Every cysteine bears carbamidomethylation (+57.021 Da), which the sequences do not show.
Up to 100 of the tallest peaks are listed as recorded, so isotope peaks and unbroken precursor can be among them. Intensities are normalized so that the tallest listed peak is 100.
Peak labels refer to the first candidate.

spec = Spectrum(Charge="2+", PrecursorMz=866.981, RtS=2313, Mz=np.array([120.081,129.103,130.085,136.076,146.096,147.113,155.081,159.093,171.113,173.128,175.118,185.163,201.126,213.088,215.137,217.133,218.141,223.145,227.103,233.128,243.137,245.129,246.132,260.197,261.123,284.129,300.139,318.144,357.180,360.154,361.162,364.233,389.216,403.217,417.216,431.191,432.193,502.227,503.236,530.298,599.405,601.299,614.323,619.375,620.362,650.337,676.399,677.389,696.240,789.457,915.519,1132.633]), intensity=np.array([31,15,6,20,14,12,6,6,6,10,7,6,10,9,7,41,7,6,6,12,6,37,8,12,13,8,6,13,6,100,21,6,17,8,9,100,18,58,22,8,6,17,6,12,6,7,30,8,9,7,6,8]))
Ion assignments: y1 +K 147.113 | y2 +L 260.197 | y5 +PYV 619.375 | y6 +G 676.399 | b2 +[+26.0157]-FA 245.129 | b3 +D 360.154 | b4 +A 431.191 | b5 +A 502.227 | b6 +V 601.299 | y1-H2O 129.103 | y1-NH3 130.085 | a1 146.096 | a2 217.133 | internal-GP 155.081 | internal-AV 171.113 | internal-TL 215.137 | internal-PY-CO 233.128 | internal-PY 261.123 | internal-GPY 318.144 | immonium F 120.081 | immonium Y 136.076 | b2 iso1 246.132 | b4 iso1 432.193 | b5 iso1 503.236
Interpretation: [+26.0157]-FADAAVLETLGPYVLK
Confidence: 90%
Modifications: an acetaldehyde adduct on the N-terminus | Matched intensity: 73% | Cleavages seen: 9 of 15 | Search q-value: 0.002 | Protein: Retinol-binding protein 3 (Rbp3, P49194) | Residues: 445-460 | Order not fixed by the main ion series: F1-A2, L7-L10, P12-V14

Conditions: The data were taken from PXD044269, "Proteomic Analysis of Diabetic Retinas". Organism of origin: Mus musculus. The study asks how diabetes changes the retinal proteome and O-glycoproteome in mice. Retinas from streptozotocin-induced diabetic and vehicle-treated control mice were taken 12 weeks after injection and analysed by global GeLC-MS/MS proteomics, with a separate O-glycan enriched workflow. Sample details: strain: C57BL/6J; material: retina; extract: global proteome (no glycan enrichment). Digest: trypsin. Mass spectrometer LTQ Orbitrap Velos, fragmentation HCD.